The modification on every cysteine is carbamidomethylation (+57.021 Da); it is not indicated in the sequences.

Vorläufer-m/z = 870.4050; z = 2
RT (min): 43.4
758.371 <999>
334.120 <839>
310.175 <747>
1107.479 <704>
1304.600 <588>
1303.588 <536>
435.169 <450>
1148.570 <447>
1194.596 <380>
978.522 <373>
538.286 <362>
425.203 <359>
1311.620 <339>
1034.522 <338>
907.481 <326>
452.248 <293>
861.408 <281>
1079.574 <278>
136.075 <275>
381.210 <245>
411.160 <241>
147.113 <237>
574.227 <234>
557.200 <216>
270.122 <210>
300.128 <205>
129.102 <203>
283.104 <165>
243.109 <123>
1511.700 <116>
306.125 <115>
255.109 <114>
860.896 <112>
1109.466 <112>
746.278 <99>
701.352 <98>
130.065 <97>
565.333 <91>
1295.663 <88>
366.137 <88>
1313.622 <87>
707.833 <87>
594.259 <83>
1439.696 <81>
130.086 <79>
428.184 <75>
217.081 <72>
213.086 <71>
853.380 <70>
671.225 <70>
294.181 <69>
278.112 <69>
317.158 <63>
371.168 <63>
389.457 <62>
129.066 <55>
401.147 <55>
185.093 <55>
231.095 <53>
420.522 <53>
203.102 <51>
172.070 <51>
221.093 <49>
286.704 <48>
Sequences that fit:
  GAGNQYNYIGYLDYK at M+1, 90%
Modified residues: none
Backbone bonds with an ion: 11 of 14
From protein: Glycosyltransferase 8 domain-containing protein 1 (GLT8D1, Q68CQ7)
Residues: 211-225
Observed mass: 1738.795 Da (M+1 peak)
Fragment assignments:
mz,ion
147.113,y1 +K
310.175,y2 +Y
425.203,y3 +D
538.286,y4 +L
701.352,y5 +Y
758.371,y6 +G
1034.522,y8 +YI
1148.570,y9 +N
1311.620,y10 +Y
1439.696,y11 +Q
129.066,b2 +GA
300.128,b4 +GN
428.184,b5 +Q
129.102,y1-H2O
130.086,y1-NH3
283.104,b4-NH3
411.160,b5-NH3
574.227,b6-NH3
860.896,precursor-H2O 2+
861.408,precursor-NH3 2+
172.070,internal-GN
221.093,internal-GY
243.109,internal-NQ
278.112,internal-YN
371.168,internal-AGNQ
136.075,imm Y

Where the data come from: Taxonomy: Homo sapiens. The sample was digested using trypsin. Fragmentation | HCD.